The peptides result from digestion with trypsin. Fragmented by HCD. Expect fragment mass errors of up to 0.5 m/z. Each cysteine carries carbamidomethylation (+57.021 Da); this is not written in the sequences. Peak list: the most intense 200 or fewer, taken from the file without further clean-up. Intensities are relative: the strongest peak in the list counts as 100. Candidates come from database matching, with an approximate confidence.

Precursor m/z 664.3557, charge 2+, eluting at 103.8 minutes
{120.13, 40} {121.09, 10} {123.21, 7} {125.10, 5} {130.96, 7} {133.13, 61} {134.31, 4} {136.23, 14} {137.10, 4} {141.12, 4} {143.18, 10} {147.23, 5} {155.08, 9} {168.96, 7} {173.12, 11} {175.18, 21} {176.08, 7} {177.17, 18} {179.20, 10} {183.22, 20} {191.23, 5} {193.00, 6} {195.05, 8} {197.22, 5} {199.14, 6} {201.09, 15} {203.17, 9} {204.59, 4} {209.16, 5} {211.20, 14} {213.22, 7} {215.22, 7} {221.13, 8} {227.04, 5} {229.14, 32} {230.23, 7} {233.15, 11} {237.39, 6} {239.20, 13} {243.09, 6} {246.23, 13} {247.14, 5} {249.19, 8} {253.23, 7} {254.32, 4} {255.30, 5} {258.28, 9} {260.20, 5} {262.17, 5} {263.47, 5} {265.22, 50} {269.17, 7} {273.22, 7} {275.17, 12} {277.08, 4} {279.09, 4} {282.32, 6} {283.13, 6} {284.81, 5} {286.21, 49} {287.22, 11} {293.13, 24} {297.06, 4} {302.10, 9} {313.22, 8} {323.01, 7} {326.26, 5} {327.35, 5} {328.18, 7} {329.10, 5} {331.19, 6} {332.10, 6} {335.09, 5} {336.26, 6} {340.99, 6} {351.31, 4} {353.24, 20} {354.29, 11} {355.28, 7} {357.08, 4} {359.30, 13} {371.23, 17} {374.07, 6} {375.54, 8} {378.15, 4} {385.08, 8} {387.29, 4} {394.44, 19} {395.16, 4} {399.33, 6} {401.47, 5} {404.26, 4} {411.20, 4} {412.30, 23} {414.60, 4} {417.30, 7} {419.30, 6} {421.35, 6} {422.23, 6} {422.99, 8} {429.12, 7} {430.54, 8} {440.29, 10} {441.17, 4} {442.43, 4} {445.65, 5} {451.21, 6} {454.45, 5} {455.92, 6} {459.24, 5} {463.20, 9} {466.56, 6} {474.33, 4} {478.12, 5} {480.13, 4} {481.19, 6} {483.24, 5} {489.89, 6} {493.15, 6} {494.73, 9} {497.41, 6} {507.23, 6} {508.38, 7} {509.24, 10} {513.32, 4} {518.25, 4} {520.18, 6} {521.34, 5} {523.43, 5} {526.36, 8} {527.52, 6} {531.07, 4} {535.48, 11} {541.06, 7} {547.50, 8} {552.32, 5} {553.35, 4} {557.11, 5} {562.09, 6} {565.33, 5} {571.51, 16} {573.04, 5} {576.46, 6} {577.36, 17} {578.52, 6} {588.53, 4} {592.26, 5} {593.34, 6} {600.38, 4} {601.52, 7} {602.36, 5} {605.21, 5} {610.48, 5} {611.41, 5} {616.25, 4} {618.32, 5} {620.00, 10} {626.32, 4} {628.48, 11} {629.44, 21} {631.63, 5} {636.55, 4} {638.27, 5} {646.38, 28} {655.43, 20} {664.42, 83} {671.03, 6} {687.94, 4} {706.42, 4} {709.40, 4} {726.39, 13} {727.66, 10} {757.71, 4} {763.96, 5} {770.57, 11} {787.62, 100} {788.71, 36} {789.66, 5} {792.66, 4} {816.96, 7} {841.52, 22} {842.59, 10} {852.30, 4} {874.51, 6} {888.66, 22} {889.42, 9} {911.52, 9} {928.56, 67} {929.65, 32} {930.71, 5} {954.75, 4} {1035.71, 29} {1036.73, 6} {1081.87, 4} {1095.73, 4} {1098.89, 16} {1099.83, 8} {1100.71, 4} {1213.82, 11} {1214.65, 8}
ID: EYFTPIFALAR
Match probability: 0.99
Also possible: none
PTMs: none
Calculated mass: 1326.6972 Da
Error: -0.3 ppm
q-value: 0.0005
Protein: Citrate synthase (gltA, Q9RWB2)
Residues: 328-338
Neutral mass: 1326.697 Da
Stretches of unproven order: E1-Y2, F7-A8
Fragment ions:
  120.13 immonium F
  136.23 immonium Y
  175.18 y1+
  229.14 y2-NH3+
  246.23 y2+
  265.22 a2+
  275.17 b2-H2O+
  293.13 b2+
  359.30 y3+
  394.44 y7++
  412.30 a3+ or y4-H2O+
  422.23 b3-H2O+
  440.29 b3+
  441.17 b3+ 13C
  513.32 a4+
  577.36 y5+
  578.52 y5+ 13C
  638.27 b5+
  655.43 precursor-H2O++
  770.57 y7-NH3+
  787.62 y7+
  788.71 y7+ 13C
  888.66 y8+
  1035.71 y9+
  1036.73 y9+ 13C